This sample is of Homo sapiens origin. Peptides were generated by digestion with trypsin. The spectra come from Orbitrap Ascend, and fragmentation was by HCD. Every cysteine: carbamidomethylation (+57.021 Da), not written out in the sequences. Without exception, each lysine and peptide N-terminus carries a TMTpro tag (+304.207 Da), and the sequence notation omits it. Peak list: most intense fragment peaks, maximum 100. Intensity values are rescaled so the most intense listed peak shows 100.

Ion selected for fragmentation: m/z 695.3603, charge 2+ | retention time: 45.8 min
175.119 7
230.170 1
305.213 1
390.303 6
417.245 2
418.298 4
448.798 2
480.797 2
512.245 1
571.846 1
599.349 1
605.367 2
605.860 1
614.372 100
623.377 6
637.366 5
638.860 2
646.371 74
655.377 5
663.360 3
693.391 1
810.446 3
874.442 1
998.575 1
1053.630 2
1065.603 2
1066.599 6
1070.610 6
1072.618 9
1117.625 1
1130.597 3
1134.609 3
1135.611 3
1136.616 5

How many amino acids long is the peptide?
It contains 8 residues.

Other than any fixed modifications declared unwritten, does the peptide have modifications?
Yes, the peptide carries oxidation on M2 and phosphorylation on S5.

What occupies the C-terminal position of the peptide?
Arginine, symbol R.

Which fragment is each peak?
m/z 175.119: y1 +R
m/z 417.245: y3 +LE
m/z 418.298: b1 +I
m/z 693.391: b3 +M[Oxidation]Q
m/z 599.349: y5-98
m/z 874.442: y7-98
m/z 1117.625: b7-98
m/z 390.303: a1
m/z 646.371: prec-98^2
m/z 663.360: prec-64^2
m/z 305.213: cleaved tag

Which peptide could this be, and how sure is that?
IM[Oxidation]QLS[Phospho]LER [0.98]

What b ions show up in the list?
b1 and b3.

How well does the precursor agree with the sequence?
A theoretical m/z of 695.3602 puts the error at +0.1 ppm.

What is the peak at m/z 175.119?
Assignment for m/z 175.119: y1, i.e. the last residue (R), charge 1+.

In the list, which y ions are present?
y1 and y3.